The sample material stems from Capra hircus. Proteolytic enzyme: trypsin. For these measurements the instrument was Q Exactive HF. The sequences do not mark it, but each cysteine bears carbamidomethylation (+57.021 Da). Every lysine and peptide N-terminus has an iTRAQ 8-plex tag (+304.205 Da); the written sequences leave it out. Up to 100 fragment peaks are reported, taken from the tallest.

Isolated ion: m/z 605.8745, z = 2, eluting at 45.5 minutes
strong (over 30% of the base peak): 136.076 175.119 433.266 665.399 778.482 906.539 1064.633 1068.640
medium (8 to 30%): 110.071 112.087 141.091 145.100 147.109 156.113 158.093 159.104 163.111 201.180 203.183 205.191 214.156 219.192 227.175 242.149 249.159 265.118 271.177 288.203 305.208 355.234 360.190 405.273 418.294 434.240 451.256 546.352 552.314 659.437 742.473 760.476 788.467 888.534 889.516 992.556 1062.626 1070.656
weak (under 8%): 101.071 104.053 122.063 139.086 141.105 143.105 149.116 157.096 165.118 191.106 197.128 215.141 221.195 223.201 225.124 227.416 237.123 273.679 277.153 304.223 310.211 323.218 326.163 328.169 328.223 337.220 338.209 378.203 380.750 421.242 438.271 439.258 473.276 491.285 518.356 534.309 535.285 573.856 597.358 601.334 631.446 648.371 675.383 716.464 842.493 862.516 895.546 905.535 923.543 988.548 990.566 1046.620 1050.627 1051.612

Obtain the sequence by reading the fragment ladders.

The precursor appears at m/z 605.8745 with charge 2+; its neutral mass is 1209.734 Da.

For the y series, read from the C-terminus and start from water plus a proton (19.018):
y1 175.119: +156.101 = R
y2 288.203: +113.084 = L/I
y4 552.314: +264.111 = maybe T + Y; order not shown
y5 665.399: +113.085 = L/I
y6 778.482: +113.083 = L/I
From the last y ion to the intact peptide (MH+): 432.26 = Q with the terminal +304.21

Series: b; read from: N-terminus; start: a proton (1.007):
b1 433.266: +432.259 = Q with the terminal +304.21
b2 546.352: +113.086 = L/I
b3 659.437: +113.085 = L/I
b4 760.476: +101.039 = T
b5 923.543: +163.067 = Y
Last b ion to whole peptide (MH+, less water): 269.19 = maybe L/I + R; order not shown

QLLTYIR, calculated mass 1209.739 Da, is the peptide that was matched. The ladders do not distinguish L from I.

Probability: 0.99
Assignments: 101.07 is Q immonium; 112.09 is R-NH3 immonium; 136.08 is Y immonium; 158.09 is y1-NH3; 175.12 is y1; 227.18 is int. LL; 237.12 is int. TY-CO; 249.16 is int. YI-CO; 265.12 is int. TY; 271.18 is y2-NH3; 277.15 is int. YI; 288.20 is y2; 310.21 is int. LLT-H2O; 328.22 is int. LLT; 360.19 is int. LTY-H2O; 378.20 is int. LTY; 405.27 is a1; 433.27 is b1; 434.24 is y3-NH3; 491.29 is int. LLTY; 518.36 is a2; 534.31 is y4-H2O; 535.29 is y4-NH3; 546.35 is b2; 552.31 is y4; 597.36 is prec-NH3^2; 631.45 is a3; 648.37 is y5-NH3; 659.44 is b3; 665.40 is y5; 742.47 is b4-H2O; 760.48 is b4; 778.48 is y6; 905.54 is b5-H2O; 923.54 is b5